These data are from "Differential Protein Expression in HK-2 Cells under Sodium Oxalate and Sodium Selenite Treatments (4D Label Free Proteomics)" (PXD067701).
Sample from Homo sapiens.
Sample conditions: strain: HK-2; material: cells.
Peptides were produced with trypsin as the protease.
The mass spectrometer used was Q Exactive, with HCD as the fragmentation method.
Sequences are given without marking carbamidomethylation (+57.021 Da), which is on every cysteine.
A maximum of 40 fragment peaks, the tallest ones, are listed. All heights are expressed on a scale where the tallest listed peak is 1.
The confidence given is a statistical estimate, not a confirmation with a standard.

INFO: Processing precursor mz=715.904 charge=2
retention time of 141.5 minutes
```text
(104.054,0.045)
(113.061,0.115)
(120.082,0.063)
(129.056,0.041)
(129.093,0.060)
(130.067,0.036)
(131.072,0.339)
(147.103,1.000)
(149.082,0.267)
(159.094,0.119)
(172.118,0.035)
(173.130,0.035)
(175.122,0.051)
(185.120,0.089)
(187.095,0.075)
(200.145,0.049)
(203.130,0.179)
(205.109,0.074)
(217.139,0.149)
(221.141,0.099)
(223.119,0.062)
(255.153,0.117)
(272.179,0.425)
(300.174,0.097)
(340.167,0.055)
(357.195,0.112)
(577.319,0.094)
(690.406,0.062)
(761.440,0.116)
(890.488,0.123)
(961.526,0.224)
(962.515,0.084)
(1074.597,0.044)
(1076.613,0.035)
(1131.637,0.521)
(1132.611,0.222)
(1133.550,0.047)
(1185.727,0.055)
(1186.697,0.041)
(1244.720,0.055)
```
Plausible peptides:
1. WIGLAEALGTLMR [firm]
Mods: none
Formula: C65H107N17O17S
Protein: D-3-phosphoglycerate dehydrogenase (PHGDH, O43175)
Species: Homo sapiens
Precursor neutral mass: 1429.793 Da
Order not fixed by the main ion series: G9-M12
Annotated peaks:
mz,ion
104.054,M immonium
159.094,W immonium
175.122,y1
272.179,a2
300.174,b2
357.195,b3
577.319,y5
690.406,y6
761.440,y7
890.488,y8
961.526,y9
1074.597,y10
1131.637,y11
1244.720,y12